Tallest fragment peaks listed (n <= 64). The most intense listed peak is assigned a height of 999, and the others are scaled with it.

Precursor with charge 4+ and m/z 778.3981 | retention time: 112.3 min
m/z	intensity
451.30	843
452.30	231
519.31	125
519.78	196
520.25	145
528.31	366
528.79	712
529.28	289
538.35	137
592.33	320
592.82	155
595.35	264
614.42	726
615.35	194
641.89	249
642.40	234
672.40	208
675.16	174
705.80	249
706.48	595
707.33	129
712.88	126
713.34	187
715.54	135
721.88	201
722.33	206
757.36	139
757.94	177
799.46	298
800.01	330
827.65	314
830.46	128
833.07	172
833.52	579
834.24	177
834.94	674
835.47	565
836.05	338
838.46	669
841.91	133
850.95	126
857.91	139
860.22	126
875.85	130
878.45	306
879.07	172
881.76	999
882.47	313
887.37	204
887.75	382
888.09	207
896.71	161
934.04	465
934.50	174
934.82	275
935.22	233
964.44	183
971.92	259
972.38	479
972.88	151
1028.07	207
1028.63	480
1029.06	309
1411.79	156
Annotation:
451.30 y1+ +K[+304.2071]
614.42 y2+ +Y
715.54 y3+ +T
830.46 y4+ +N[+0.9840]
528.79 y6++ +PE
721.88 y10++
757.36 y11++ +A
672.40 b3+ +[+304.2071]-GFY
1411.79 b10+
799.46 b11++ +W
834.94 b12++ +A
878.45 b13++ +S
1028.07 b16++ +NGQ
838.46 b5-H2O+
964.44 y14++ or b15++
452.30 y1+ iso1
615.35 y2+ iso1
Candidate: [+304.2071]-GFYPSDIVVEWASNGQPEN[+0.9840]TYK[+304.2071]
Confidence in the match: 0.70
Also possible: [+304.2071]-GFYPSDIVVEWASNGQ[+0.9840]PENTYK[+304.2071] (0.10); [+304.2071]-GFYPSDIVVEWASN[+0.9840]GQPENTYK[+304.2071] (0.10)
Localization is not certain.
Observed mass: 3109.563 Da

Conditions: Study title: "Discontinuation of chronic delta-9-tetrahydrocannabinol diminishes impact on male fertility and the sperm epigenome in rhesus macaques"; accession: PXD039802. Sample from Macaca mulatta. Conditions of this sample: run type: fraction series; material: seminal fluid; mixed conditions: pre-THC, moderate THC, heavy THC and post-discontinuation samples plus pooled reference. Digestion enzyme: trypsin. Spectrometer: Orbitrap Fusion. Fragments were measured at unit resolution, so match them within 0.5 m/z.